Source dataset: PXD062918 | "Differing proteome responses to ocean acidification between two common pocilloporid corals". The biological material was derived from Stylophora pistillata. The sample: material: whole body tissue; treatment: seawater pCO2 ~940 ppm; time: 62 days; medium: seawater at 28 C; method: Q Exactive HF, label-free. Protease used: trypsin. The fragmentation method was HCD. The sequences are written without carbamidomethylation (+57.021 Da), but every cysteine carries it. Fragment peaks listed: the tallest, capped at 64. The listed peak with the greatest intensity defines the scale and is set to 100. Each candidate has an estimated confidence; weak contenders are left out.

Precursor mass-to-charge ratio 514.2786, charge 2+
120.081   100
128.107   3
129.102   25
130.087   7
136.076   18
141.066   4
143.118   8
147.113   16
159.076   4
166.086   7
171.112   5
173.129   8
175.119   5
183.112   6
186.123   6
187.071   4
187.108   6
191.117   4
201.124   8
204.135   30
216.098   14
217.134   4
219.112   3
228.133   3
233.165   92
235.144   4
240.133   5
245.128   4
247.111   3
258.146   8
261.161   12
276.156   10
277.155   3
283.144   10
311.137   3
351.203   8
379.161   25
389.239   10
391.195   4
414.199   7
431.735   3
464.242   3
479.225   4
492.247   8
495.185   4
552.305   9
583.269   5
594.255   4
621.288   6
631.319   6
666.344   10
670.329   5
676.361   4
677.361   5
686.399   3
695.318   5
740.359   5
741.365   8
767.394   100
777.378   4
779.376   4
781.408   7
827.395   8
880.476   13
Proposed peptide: FITNYLEK
How sure: 0.70
Next best: FITNYIEK, probability 0.30
The I/L forms fit the peaks equally well.
Precursor neutral mass: 1026.543 Da
Fragment annotation for the first candidate: Imm-F (120.081), y6 (767.394), a2 (233.165), y1-H2O (129.102), internal TNY (379.161), Imm-Y (136.076), y1 (147.113), internal TN (216.098), y7 (880.476), b2 (261.161), y3 (389.239), y5 (666.344), y2 (276.156), y4 (552.305), y2-H2O (258.146), internal ITNY (492.247), y1-NH3 (130.087), internal NYL (391.195), internal YL (277.155), y7-H2O 2+ (431.735)